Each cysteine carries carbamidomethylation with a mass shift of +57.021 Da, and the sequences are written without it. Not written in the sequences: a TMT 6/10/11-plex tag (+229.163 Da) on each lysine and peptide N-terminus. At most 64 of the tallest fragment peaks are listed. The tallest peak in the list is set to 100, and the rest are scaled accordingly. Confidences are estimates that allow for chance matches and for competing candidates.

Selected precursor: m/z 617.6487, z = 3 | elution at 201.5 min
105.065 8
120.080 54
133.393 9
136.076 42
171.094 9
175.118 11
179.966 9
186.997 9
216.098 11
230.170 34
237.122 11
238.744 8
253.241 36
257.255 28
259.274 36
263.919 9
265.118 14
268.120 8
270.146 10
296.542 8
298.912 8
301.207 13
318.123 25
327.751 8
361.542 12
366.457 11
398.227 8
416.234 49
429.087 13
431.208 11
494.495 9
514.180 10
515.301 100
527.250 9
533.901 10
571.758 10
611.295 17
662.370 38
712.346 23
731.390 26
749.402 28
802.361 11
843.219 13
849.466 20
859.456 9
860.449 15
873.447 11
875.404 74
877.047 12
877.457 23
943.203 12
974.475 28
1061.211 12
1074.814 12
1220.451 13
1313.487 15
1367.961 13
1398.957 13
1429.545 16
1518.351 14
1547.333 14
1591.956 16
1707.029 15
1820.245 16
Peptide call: ADVFSQVYTYLCR
Chance of being right: 0.99
Modifications: only the fixed ones
Calculated monoisotopic mass: 1849.9236 Da
Explained intensity: 57%
Protein match: Adenylate kinase (MGAL_10B092028, A0A8B6H7L7)
Location: 247-259
Order not shown by the fragments: Y10-C12
Peak identities:
imm. F	120.080
imm. Y	136.076
y1	175.118
internal SQ	216.098
whole tag	230.170
internal YT-CO	237.122
internal YT	265.118
b1	301.207
y2-NH3	318.123
b2-H2O	398.227
b2	416.234
y3-NH3	431.208
b3	515.301
internal VYTY	527.250
y4	611.295
b4	662.370
y5	712.346
b5-H2O	731.390
b5	749.402
a6	849.466
b6-H2O	859.456
y6	875.404
b6	877.457
y7	974.475

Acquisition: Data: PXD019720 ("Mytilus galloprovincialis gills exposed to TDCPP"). The sample under study is from Mytilus galloprovincialis. Experimental condition: run type: fraction series; material: gills; mixed conditions: control, solvent control (acetone) and TDCPP 10 µg/L at 7 and 28 days; extract: high pH reversed-phase peptide fraction; fraction: fraction 8. Digested with trypsin. Spectra from LTQ Orbitrap Elite.